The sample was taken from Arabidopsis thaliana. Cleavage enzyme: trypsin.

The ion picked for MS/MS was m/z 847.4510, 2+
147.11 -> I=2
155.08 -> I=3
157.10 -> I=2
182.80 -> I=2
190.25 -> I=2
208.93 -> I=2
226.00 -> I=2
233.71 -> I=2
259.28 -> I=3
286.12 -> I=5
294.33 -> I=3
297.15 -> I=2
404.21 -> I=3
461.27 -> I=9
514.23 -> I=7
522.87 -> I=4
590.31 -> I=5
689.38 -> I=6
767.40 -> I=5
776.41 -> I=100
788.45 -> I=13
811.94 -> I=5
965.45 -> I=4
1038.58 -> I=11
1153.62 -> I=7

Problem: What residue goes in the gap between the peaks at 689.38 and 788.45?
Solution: The spacing comes out at 99.07. That corresponds to valine (V), residue mass 99.07.

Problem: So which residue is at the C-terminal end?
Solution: That is lysine (K).

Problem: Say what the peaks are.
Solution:
147.11 → y1
461.27 → y5
590.31 → y6
689.38 → y7
788.45 → y8
1038.58 → y10
1153.62 → y11
776.41 → y15^2+
811.94 → y16^2+
297.15 → b4
767.40 → y15-H2O^2+
155.08 → int(PG)
157.10 → int(GV)
286.12 → int(PGM)
514.23 → int(PGMLD)

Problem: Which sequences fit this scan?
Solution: AAPGMLDHIVVETGGVK
Confidence: very strong, 99%

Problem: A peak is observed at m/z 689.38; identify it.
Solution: Ion: y7. m/z: 689.38. Corresponds to the last 7 residues (VETGGVK), charge 1+.

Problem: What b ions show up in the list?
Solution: b4.